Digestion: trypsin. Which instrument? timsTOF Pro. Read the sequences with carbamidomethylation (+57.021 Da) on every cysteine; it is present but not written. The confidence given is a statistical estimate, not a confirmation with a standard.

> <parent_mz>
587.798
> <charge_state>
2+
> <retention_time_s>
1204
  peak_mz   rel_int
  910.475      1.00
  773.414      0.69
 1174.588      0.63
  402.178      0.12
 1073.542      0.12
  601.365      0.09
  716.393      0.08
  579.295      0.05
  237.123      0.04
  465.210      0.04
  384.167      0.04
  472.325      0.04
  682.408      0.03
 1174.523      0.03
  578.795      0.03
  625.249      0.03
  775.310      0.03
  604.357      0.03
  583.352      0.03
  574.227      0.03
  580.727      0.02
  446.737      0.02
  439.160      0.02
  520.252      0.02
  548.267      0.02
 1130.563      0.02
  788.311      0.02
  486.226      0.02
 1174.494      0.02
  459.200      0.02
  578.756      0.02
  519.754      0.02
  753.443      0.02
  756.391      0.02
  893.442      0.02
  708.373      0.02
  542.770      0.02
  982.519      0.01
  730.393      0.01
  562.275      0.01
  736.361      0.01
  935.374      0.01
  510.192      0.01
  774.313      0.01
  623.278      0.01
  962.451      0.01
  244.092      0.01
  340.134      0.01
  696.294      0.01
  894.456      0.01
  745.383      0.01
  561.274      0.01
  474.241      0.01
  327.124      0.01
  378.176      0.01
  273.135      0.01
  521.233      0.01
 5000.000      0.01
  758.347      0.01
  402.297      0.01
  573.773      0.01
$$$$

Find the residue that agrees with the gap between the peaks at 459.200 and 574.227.
Taking the difference yields 115.027, in agreement with aspartate (D), residue mass 115.027.

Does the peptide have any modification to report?
The answer is no.

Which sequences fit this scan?
TYHGDEALLR
Reliability: confident, 99%
Other candidates: none found

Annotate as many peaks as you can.
237.12 a2, 384.17 b3-H2O, 402.18 b3, 439.16 internal-HGDE, 446.74 y8-H2O 2+, 459.20 b4, 472.33 y4, 574.23 b5, 578.80 precursor-H2O 2+, 583.35 y5-H2O, 601.37 y5, 716.39 y6, 756.39 y7-NH3, 773.41 y7, 774.31 b7, 893.44 y8-NH3, 910.48 y8, 1073.54 y9, 1174.59 precursor

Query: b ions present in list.
b3, b4, b5 and b7.

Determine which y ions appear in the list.
y4, y5, y6, y7, y8 and y9.

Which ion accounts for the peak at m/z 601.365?
Assignment for m/z 601.365: y5, i.e. the last 5 residues (EALLR), charge 1+.